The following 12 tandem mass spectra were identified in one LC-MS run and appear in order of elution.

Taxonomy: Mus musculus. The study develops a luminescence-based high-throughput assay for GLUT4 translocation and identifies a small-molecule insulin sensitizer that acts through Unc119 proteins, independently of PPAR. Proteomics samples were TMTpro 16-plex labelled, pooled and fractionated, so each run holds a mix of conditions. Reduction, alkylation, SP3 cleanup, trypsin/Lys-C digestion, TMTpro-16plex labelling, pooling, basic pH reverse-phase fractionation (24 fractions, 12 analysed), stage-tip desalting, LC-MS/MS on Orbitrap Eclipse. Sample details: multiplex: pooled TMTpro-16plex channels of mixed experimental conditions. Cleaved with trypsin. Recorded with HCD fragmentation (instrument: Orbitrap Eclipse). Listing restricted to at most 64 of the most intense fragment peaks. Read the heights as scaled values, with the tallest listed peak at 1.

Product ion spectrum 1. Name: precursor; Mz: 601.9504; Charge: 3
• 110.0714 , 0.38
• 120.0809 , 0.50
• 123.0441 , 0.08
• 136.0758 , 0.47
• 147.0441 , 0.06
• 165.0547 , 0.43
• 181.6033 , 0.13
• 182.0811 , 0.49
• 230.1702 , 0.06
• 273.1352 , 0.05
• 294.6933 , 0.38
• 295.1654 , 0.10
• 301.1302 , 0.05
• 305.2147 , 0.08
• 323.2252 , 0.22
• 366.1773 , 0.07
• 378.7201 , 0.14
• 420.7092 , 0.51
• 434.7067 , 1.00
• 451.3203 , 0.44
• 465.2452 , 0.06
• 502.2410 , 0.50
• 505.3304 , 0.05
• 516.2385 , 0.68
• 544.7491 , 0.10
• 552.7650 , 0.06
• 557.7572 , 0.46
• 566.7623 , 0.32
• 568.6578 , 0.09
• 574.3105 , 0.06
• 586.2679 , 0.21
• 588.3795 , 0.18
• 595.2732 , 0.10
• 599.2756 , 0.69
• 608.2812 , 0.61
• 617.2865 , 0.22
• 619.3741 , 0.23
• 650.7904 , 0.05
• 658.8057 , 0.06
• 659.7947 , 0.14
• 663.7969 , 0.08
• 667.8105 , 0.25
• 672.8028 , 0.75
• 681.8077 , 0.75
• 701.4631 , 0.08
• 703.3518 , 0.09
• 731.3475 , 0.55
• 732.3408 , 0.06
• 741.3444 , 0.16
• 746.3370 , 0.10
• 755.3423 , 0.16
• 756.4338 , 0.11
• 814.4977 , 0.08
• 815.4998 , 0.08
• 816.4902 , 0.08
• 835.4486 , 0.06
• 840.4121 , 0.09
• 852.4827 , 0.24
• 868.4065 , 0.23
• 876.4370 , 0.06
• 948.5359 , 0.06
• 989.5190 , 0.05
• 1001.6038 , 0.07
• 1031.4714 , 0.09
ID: [+304.2071]-C[+57.0215]HEHYTTEFLY (99%)
Explained intensity: 57%
Observed mass: 1802.829 Da
Annotation: y1 = 182.08; y2 = 295.17; b1 = 465.25; b3 = 731.35; b3(2+) = 366.18; b4 = 868.41; b4(2+) = 434.71; b5 = 1031.47; b5(2+) = 516.24; b6(2+) = 566.76; b7(2+) = 617.29; b8(2+) = 681.81; b9(2+) = 755.34; b6-H2O(2+) = 557.76; b7-H2O(2+) = 608.28; b8-H2O(2+) = 672.80; b9-H2O(2+) = 746.34; a2 = 574.31; a3 = 703.35; a4 = 840.41; int HY-CO = 273.14; int HY = 301.13; imm H = 110.07; imm F = 120.08; imm Y = 136.08; intact tag = 305.21

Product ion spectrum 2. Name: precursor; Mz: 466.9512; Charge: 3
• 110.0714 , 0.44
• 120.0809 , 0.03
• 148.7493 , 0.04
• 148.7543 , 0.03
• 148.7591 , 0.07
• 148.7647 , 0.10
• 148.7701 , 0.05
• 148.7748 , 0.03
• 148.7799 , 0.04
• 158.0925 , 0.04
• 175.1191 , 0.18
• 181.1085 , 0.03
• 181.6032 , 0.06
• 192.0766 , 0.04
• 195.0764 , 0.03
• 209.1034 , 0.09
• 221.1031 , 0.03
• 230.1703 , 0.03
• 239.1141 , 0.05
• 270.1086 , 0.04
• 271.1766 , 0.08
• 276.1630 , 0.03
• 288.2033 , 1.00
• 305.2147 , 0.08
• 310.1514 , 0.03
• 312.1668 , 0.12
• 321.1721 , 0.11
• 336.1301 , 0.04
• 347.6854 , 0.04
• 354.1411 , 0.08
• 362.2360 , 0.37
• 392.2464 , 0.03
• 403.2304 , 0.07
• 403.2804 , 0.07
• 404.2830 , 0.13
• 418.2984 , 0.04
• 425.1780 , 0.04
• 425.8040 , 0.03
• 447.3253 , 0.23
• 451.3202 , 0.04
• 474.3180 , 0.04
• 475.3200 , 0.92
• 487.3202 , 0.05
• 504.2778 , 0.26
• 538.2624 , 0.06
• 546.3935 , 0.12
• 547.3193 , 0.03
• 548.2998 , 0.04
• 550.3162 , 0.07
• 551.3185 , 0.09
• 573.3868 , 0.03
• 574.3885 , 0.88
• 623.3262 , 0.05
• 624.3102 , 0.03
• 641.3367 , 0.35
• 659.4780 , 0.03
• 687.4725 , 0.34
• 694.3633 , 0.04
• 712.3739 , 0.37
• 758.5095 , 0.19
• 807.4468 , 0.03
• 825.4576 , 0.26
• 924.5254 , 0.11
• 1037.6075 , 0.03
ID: [+304.2071]-GIVLAHTDLR (99%)
Explained intensity: 85%
Observed mass: 1397.832 Da
Annotation: y1 = 175.12; y2 = 288.20; y3 = 403.23; y4 = 504.28; y5 = 641.34; y5(2+) = 321.17; y6 = 712.37; y7 = 825.46; y8 = 924.53; y9 = 1037.61; b1 = 362.24; b2 = 475.32; b3 = 574.39; b4 = 687.47; b5 = 758.51; y1-NH3 = 158.09; y2-NH3 = 271.18; y5-H2O = 623.33; y5-NH3 = 624.31; y5-H2O(2+) = 312.17; y6-H2O = 694.36; y6-H2O(2+) = 347.69; y7-H2O = 807.45; b8-H2O(2+) = 547.32; a2 = 447.33; a3 = 546.39; a4 = 659.48; int AH-CO = 181.11; int AH = 209.10; int HT-H2O = 221.10; int HT = 239.11; int AHT = 310.15; int HTD-H2O = 336.13; int HTD = 354.14; int AHTD = 425.18; imm H = 110.07; intact tag = 305.21

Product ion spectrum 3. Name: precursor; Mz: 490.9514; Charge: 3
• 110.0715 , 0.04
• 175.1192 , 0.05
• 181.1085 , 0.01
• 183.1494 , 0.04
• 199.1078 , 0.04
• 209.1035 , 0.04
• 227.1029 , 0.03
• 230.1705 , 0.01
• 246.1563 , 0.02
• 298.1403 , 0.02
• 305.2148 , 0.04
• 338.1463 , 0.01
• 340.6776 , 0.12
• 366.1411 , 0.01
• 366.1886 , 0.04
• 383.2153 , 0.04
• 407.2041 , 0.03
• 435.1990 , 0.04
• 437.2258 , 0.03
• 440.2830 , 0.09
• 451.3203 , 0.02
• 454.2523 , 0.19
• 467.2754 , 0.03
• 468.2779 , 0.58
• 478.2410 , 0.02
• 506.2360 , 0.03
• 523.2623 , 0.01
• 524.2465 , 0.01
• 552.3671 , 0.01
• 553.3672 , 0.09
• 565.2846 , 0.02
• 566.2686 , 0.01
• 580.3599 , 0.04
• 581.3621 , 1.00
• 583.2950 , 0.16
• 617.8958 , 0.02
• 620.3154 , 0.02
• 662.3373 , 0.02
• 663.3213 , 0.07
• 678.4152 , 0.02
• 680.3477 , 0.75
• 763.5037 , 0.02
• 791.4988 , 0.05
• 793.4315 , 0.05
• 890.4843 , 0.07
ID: [+304.2071]-YIPLPEAHAR (99%)
Explained intensity: 93%
Observed mass: 1469.832 Da
Annotation: y1 = 175.12; y2 = 246.16; y3 = 383.22; y4 = 454.25; y5 = 583.30; y6 = 680.35; y6(2+) = 340.68; y7 = 793.43; y8 = 890.48; b1 = 468.28; b2 = 581.36; b3 = 678.42; b4 = 791.50; y3-NH3 = 366.19; y4-NH3 = 437.23; y5-H2O = 565.28; y5-NH3 = 566.27; y6-H2O = 662.34; y6-NH3 = 663.32; a1 = 440.28; a2 = 553.37; a4 = 763.50; int AH-CO = 181.11; int PE-CO = 199.11; int AH = 209.10; int PE = 227.10; int PEA = 298.14; int EAH = 338.15; int PEAH = 435.20; int PEAHA = 506.24; imm H = 110.07; intact tag = 305.21

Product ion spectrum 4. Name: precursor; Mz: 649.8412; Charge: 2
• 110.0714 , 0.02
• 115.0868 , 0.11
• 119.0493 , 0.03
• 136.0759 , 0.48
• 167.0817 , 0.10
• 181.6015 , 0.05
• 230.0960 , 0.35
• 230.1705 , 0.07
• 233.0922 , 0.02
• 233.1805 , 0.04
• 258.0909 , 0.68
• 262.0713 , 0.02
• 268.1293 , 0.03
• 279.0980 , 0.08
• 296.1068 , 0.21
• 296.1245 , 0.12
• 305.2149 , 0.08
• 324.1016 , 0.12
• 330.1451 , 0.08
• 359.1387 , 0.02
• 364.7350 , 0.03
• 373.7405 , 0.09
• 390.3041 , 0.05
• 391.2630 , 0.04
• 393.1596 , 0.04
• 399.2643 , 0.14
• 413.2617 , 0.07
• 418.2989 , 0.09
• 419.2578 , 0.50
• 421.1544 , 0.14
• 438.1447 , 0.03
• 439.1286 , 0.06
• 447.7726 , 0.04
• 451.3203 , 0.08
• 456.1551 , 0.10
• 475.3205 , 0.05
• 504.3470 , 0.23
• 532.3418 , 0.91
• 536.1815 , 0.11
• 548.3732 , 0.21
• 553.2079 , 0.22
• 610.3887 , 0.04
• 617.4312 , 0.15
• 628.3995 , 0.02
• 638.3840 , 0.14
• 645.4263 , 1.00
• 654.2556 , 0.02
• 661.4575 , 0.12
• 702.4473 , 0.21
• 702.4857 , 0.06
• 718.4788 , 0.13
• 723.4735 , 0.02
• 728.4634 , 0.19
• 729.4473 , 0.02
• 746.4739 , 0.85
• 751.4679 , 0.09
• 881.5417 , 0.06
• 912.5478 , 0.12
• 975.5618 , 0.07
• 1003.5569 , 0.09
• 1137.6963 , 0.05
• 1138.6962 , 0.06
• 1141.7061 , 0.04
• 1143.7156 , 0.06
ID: [+304.2071]-NLLTPC[+57.0215]YN (99%)
Explained intensity: 73%
Observed mass: 1297.668 Da
Annotation: y2 = 296.12; y3 = 456.16; y4 = 553.21; y5 = 654.26; b1 = 419.26; b2 = 532.34; b3 = 645.43; b4 = 746.47; b6 = 1003.56; y2-NH3 = 279.10; y3-H2O = 438.14; y3-NH3 = 439.13; y4-NH3 = 536.18; b3-NH3 = 628.40; b4-H2O = 728.46; b4-NH3 = 729.45; a1 = 391.26; a2 = 504.35; a3 = 617.43; a4 = 718.48; a6 = 975.56; int PC[+57.0215]-CO = 230.10; int PC[+57.0215] = 258.09; int C[+57.0215]Y-CO = 296.11; int C[+57.0215]Y = 324.10; int TPC[+57.0215] = 359.14; int PC[+57.0215]Y = 421.15; imm Y = 136.08; intact tag = 305.21

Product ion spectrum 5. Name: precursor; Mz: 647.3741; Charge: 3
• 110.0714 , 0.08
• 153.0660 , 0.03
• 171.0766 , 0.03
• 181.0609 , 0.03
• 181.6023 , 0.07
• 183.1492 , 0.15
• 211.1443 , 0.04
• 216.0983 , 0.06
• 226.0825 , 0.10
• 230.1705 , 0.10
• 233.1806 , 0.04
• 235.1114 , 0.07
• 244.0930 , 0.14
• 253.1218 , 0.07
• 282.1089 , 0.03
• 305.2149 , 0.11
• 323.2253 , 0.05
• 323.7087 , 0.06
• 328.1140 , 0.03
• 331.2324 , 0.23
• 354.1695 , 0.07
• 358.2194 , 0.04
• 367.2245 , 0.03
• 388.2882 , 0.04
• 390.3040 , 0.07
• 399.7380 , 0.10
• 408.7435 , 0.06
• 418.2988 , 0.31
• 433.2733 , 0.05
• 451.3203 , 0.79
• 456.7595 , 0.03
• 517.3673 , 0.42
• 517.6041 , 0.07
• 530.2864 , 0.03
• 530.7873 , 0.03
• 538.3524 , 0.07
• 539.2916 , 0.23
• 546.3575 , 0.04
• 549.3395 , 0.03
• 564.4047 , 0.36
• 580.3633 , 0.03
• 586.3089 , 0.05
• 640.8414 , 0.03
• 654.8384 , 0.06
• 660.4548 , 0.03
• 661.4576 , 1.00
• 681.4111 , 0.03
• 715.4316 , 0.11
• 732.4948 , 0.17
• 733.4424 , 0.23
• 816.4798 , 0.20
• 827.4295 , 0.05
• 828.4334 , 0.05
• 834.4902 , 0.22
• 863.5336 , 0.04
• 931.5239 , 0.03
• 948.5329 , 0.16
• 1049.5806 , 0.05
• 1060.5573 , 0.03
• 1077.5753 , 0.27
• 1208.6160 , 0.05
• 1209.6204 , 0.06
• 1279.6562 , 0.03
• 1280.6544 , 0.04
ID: [+304.2071]-LVESTNEMAPLK[+304.2071] (99%)
Explained intensity: 74%
Observed mass: 1939.100 Da
Annotation: y1 = 451.32; y2 = 564.40; y3 = 661.46; y3(2+) = 331.23; y4 = 732.49; y5 = 863.53; b1 = 418.30; b2 = 517.37; b4 = 733.44; b5 = 834.49; b6 = 948.53; b7 = 1077.58; b8 = 1208.62; b9 = 1279.66; b4-H2O = 715.43; b5-H2O = 816.48; b7-NH3 = 1060.56; a1 = 390.30; a7 = 1049.58; int PL-CO = 183.15; int PL = 211.14; int TN = 216.10; int NE-H2O = 226.08; int NE = 244.09; intact tag = 305.21; b8+i = 1209.62; b9+i = 1280.65

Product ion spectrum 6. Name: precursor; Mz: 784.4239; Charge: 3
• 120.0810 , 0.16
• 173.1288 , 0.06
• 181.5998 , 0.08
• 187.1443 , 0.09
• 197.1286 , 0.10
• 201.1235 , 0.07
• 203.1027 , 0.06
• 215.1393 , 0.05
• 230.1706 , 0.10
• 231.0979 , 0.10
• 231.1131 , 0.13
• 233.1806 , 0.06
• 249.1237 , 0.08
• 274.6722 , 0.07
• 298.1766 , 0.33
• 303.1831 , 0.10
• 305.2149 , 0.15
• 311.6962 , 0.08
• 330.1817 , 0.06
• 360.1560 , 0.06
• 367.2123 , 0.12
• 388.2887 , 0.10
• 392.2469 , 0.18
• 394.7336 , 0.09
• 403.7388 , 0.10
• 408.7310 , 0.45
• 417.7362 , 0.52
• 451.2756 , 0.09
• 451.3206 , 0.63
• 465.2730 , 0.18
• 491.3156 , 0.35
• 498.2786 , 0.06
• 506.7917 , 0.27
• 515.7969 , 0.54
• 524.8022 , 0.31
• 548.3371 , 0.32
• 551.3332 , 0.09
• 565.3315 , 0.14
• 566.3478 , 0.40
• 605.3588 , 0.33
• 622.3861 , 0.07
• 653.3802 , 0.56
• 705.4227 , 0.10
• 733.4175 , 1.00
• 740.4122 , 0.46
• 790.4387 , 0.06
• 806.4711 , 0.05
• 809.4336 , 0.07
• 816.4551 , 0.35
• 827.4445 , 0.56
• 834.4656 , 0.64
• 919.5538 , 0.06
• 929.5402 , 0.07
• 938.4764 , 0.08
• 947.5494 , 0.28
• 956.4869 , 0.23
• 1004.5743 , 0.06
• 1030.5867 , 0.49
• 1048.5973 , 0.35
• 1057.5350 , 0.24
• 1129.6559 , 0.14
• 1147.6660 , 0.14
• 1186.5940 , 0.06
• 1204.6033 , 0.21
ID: [+304.2071]-SVGGQTLTVFTESSSDK[+304.2071] (99%)
Explained intensity: 70%
Observed mass: 2350.250 Da
Annotation: y1 = 451.32; y2 = 566.35; y3 = 653.38; y4 = 740.41; y5 = 827.44; y6 = 956.49; y7 = 1057.54; y8 = 1204.60; b1 = 392.25; b2 = 491.32; b3 = 548.34; b4 = 605.36; b5 = 733.42; b6 = 834.47; b7 = 947.55; b8 = 1048.60; b9 = 1147.67; y2-H2O(2+) = 274.67; y5-H2O = 809.43; y6-H2O = 938.48; y8-H2O = 1186.59; b6-H2O = 816.46; b7-H2O = 929.54; b8-H2O = 1030.59; b9-H2O = 1129.66; a5 = 705.42; a6 = 806.47; a7 = 919.55; int TV-CO = 173.13; int TL-CO = 187.14; int TL-H2O = 197.13; int TV = 201.12; int TE-CO = 203.10; int TL = 215.14; int TE = 231.10; int FT-H2O = 231.11; int FT = 249.12; imm F = 120.08; intact tag = 305.21

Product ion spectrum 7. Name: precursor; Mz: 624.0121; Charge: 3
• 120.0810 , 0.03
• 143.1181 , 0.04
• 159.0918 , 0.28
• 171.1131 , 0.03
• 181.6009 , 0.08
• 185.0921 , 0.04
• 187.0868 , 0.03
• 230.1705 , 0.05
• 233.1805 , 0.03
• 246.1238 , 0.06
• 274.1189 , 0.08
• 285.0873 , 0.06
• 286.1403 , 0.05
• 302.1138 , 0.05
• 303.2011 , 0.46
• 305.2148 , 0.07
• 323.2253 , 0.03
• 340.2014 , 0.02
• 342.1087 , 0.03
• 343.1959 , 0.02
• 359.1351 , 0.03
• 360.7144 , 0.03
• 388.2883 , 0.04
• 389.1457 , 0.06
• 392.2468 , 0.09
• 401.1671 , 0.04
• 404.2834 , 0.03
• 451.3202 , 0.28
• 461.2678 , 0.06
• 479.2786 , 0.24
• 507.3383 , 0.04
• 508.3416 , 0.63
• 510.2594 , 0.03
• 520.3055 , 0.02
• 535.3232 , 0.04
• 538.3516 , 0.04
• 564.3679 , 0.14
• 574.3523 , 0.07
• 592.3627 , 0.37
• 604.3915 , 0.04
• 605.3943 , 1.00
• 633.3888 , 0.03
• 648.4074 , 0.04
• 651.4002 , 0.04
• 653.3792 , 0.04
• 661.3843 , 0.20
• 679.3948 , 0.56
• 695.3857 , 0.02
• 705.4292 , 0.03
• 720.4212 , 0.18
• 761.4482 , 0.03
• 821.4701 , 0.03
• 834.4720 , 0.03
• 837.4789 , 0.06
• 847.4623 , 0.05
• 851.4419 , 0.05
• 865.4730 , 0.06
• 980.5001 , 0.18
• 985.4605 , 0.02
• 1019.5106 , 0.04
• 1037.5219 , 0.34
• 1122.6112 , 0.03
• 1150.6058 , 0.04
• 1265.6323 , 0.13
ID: [+304.2071]-SSISWDGLDPGK[+304.2071] (99%)
Explained intensity: 86%
Observed mass: 1869.014 Da
Annotation: y1 = 451.32; y2 = 508.34; y3 = 605.39; y3(2+) = 303.20; y4 = 720.42; y4(2+) = 360.71; b1 = 392.25; b2 = 479.28; b3 = 592.36; b4 = 679.39; b5 = 865.47; b6 = 980.50; b7 = 1037.52; b8 = 1150.61; b9 = 1265.63; b2-H2O = 461.27; b3-H2O = 574.35; b4-H2O = 661.38; b5-H2O = 847.46; b7-H2O = 1019.51; a3 = 564.37; a4 = 651.40; a5 = 837.48; a8 = 1122.61; int GL-CO = 143.12; int GL = 171.11; int SW-CO = 246.12; int SW = 274.12; int DGL = 286.14; int WD = 302.11; int WDG = 359.14; int SWD = 389.15; int DGLD = 401.17; imm W = 159.09; intact tag = 305.21

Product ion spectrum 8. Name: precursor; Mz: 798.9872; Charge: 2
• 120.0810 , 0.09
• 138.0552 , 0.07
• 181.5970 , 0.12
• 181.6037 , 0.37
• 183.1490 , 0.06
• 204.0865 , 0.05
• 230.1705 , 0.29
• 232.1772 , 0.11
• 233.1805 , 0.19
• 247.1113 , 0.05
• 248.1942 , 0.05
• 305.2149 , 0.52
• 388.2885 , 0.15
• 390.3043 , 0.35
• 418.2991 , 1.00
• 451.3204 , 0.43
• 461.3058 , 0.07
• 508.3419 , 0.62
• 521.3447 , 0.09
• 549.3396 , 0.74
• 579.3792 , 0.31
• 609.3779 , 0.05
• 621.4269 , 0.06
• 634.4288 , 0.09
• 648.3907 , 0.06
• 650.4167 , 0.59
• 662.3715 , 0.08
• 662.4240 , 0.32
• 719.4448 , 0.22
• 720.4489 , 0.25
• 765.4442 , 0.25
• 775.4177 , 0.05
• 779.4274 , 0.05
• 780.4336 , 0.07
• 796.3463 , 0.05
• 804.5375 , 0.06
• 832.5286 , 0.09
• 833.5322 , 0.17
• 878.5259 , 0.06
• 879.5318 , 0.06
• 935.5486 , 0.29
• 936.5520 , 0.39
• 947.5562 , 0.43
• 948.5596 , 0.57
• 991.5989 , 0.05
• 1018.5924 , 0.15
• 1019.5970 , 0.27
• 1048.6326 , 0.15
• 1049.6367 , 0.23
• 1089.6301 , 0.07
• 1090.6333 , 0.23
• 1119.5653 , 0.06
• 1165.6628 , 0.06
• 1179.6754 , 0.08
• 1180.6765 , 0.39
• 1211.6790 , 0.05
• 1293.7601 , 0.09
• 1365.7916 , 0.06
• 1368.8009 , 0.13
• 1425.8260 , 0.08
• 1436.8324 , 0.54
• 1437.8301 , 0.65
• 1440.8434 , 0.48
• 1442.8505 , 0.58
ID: [+304.2071]-LMLGLDAAGK[+304.2071] (99%)
Explained intensity: 48%
Observed mass: 1595.960 Da
Annotation: y1 = 451.32; y2 = 508.34; y3 = 579.38; y4 = 650.42; y5 = 765.44; y6 = 878.53; y7 = 935.55; y8 = 1048.63; y9 = 1179.68; b1 = 418.30; b2 = 549.34; b3 = 662.42; b4 = 719.44; b5 = 832.53; b6 = 947.56; b7 = 1018.59; b8 = 1089.63; a1 = 390.30; a2 = 521.34; a3 = 634.43; a5 = 804.54; intact tag = 305.21; y6+i = 879.53

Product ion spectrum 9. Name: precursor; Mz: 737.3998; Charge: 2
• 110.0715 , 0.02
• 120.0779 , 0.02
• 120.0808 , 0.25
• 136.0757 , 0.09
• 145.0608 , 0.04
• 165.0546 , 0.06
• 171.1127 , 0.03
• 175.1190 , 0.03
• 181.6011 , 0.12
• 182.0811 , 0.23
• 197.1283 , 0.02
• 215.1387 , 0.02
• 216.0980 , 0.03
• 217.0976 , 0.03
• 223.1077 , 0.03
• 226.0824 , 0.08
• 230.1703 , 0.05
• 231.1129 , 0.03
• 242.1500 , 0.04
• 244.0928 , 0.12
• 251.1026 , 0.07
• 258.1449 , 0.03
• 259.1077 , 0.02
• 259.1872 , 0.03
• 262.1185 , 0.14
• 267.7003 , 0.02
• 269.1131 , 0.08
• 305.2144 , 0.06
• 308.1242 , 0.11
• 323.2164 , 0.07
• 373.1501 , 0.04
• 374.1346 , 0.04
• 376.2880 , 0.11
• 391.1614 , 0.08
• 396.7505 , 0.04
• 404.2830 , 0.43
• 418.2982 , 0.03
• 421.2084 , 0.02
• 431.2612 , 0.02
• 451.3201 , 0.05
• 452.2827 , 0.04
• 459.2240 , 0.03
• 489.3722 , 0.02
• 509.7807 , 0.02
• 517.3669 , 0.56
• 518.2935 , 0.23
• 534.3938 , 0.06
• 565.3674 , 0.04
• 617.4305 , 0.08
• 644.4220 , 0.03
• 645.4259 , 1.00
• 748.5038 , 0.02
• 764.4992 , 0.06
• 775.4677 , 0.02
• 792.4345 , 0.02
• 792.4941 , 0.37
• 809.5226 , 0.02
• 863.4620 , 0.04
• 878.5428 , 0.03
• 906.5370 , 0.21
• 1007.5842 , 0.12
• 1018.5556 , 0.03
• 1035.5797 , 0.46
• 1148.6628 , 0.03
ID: [+304.2071]-VLQFNEIGSY (99%)
Explained intensity: 80%
Observed mass: 1472.785 Da
Annotation: y1 = 182.08; y2 = 269.11; b1 = 404.28; b2 = 517.37; b3 = 645.43; b4 = 792.49; b5 = 906.54; b6 = 1035.58; b7 = 1148.66; y2-H2O = 251.10; y3-H2O = 308.12; y4-H2O = 421.21; b4-NH3 = 775.47; b6-NH3 = 1018.56; a1 = 376.29; a2 = 489.37; a3 = 617.43; a4 = 764.50; a5 = 878.54; a6 = 1007.58; int GS = 145.06; int IG = 171.11; int NE-CO = 216.10; int NE-H2O = 226.08; int LQ = 242.15; int NE = 244.09; int IGS = 258.14; int FN = 262.12; int FNE-H2O = 373.15; int FNE = 391.16; imm F = 120.08; imm Y = 136.08; intact tag = 305.21

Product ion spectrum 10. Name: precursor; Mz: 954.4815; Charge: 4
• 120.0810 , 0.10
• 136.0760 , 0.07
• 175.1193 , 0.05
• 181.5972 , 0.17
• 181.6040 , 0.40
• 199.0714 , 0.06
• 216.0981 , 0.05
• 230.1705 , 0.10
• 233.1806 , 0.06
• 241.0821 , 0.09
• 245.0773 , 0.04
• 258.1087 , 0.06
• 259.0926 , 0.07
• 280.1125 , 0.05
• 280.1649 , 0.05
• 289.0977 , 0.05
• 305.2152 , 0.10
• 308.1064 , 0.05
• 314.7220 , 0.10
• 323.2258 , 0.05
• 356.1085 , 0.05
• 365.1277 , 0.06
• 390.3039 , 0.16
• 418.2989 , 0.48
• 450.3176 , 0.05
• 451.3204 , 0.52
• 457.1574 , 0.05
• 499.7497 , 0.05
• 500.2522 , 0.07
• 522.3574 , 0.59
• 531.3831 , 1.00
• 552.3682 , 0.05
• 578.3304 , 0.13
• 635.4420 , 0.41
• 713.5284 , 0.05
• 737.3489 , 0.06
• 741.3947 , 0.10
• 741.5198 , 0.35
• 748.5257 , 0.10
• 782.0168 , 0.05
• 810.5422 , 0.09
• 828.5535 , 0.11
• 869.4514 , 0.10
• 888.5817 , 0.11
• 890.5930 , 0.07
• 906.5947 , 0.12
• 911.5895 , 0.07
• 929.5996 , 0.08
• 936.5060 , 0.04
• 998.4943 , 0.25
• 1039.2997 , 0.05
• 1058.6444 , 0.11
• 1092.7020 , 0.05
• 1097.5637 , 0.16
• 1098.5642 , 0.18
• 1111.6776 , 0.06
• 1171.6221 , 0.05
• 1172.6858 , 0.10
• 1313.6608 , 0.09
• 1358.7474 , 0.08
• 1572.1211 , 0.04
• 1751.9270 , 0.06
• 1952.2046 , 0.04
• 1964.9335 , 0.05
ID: [+304.2071]-LLPLSTENGEEEEDEQSEC[+57.0215]QTSVGTLLAK[+304.2071] (99%)
Explained intensity: 61%
Observed mass: 3813.897 Da
Annotation: y1 = 451.32; y2 = 522.36; y3 = 635.44; y4 = 748.53; y6 = 906.59; y8 = 1092.70; b1 = 418.30; b2 = 531.38; b4 = 741.52; b5 = 828.55; b6 = 929.60; b7 = 1058.64; b8 = 1172.69; b10 = 1358.75; y6-H2O = 888.58; b5-H2O = 810.54; b6-H2O = 911.59; a1 = 390.30; a4 = 713.53; int QS = 216.10; int EE-H2O = 241.08; int ED = 245.08; int EQ = 258.11; int EE = 259.09; int C[+57.0215]Q = 289.10; intact tag = 305.22

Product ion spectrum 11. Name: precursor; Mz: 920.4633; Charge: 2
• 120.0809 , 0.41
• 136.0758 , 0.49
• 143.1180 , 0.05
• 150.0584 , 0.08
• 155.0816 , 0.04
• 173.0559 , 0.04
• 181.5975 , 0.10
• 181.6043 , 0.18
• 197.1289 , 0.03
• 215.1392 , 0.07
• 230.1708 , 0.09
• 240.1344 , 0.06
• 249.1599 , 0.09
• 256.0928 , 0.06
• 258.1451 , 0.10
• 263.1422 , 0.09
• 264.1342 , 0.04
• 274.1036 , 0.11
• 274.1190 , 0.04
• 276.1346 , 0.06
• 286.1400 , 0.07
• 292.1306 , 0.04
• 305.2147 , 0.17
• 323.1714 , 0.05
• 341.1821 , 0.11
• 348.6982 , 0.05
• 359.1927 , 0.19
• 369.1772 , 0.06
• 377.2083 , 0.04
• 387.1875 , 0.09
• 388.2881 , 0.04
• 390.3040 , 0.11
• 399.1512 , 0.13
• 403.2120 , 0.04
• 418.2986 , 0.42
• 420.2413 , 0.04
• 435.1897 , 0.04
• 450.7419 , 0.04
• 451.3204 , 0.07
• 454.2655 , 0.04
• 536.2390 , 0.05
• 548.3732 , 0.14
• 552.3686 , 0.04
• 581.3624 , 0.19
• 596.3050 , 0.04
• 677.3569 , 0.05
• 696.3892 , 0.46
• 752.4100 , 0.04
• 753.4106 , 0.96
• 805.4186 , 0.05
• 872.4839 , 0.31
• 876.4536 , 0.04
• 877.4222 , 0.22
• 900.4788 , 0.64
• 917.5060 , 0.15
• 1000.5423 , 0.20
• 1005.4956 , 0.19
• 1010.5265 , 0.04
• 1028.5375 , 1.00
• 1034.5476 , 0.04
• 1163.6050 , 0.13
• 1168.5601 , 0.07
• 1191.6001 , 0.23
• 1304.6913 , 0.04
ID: [+304.2071]-LYDGFQYLTN[+0.9840]GIM (90%)
Explained intensity: 71%
Observed mass: 1838.912 Da
Annotation: y1 = 150.06; y2 = 263.14; y4 = 435.19; y5 = 536.24; b1 = 418.30; b2 = 581.36; b3 = 696.39; b4 = 753.41; b5 = 900.48; b6 = 1028.54; b7 = 1191.60; b8 = 1304.69; b6-H2O = 1010.53; a1 = 390.30; a5 = 872.48; a6 = 1000.54; a7 = 1163.61; int DG = 173.06; int LT-H2O = 197.13; int LT = 215.14; int TN[+0.9840]G-H2O = 256.09; int QY-CO = 264.13; int TN[+0.9840]G = 274.10; int FQ = 276.13; int N[+0.9840]GI = 286.14; int QY = 292.13; int LTN[+0.9840]G = 387.19; imm F = 120.08; imm Y = 136.08; intact tag = 305.21

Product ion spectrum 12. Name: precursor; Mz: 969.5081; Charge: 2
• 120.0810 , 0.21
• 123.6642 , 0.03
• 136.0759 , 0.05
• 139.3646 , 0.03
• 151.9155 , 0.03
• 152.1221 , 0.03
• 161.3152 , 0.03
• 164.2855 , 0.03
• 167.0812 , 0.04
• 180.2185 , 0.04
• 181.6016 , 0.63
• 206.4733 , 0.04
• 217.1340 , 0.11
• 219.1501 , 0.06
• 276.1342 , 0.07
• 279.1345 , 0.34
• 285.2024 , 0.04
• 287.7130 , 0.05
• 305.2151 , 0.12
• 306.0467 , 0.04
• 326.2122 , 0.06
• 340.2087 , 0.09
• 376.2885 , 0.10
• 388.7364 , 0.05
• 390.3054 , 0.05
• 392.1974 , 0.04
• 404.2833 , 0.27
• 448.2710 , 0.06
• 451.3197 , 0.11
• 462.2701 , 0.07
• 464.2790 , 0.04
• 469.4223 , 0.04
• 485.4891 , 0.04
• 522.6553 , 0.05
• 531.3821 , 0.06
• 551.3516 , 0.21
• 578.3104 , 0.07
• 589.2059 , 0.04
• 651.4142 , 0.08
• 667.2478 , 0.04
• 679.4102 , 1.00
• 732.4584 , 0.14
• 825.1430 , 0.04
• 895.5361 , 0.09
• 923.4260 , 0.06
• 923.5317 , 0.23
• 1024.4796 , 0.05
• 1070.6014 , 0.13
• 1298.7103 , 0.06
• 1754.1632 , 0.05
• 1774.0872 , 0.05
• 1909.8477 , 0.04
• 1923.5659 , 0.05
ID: [+304.2071]-VFQPFFVELTM[+15.9949]PY (99%)
Explained intensity: 54%
Observed mass: 1937.002 Da
Annotation: y2 = 279.13; b1 = 404.28; b2 = 551.35; b3 = 679.41; b5 = 923.53; b6 = 1070.60; b8 = 1298.71; a1 = 376.29; a3 = 651.41; a5 = 895.54; int FQ = 276.13; int PFF = 392.20; imm F = 120.08; imm Y = 136.08; intact tag = 305.22